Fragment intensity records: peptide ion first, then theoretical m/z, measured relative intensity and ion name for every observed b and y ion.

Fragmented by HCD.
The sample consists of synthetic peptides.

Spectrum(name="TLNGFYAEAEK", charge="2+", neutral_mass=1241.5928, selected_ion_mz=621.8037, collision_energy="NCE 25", mz=[147.113, 215.139, 276.155, 329.182, 347.193, 386.203, 476.235, 514.738, 533.272, 547.272, 571.280, 710.336, 857.404, 914.425, 1028.468, 1141.552], relInt=[20, 400, 20, 50, 50, 30, 40, 90, 10, 100, 30, 260, 110, 320, 999, 10], ann=["y1", "b2", "y2", "b3", "y3", "b4", "y4", "y9 2+", "b5", "y5", "y10 2+", "y6", "y7", "y8", "y9", "y10"])

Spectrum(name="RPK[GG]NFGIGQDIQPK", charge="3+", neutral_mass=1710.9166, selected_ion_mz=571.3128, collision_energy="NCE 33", mz=[147.113, 244.166, 254.161, 305.675, 364.701, 372.224, 379.209, 407.720, 449.753, 464.262, 485.308, 492.772, 496.299, 556.802, 600.335, 610.342, 614.315, 728.394, 757.410, 785.415, 814.432, 898.499, 927.516, 955.521, 984.537, 1102.589, 1227.623], relInt=[60, 569, 100, 30, 10, 100, 50, 130, 20, 40, 180, 20, 70, 20, 310, 230, 40, 140, 140, 999, 799, 120, 160, 150, 60, 10, 20], ann=["y1", "y2", "b2", "b4 2+", "y6 2+", "y3", "b5 2+", "b6 2+", "y8 2+", "b7 2+", "y4", "b8 2+", "b3", "b9 2+", "y5", "b4", "b10 2+", "y6", "b5", "y7", "b6", "y8", "b7", "y9", "b8", "y10", "b10"])

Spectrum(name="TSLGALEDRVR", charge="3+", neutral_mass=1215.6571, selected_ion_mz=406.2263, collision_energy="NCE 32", mz=[175.119, 189.087, 215.648, 273.161, 274.187, 337.683, 394.225, 429.743, 430.288, 458.254, 514.796, 545.315, 558.312, 674.358, 787.442, 915.501], relInt=[180, 150, 190, 130, 50, 20, 90, 110, 60, 999, 669, 30, 320, 30, 20, 20], ann=["y1", "b2", "y3 2+", "y4 2+", "y2", "y5 2+", "y6 2+", "y7 2+", "y3", "y8 2+", "y9 2+", "y4", "y10 2+", "y5", "y6", "y8"])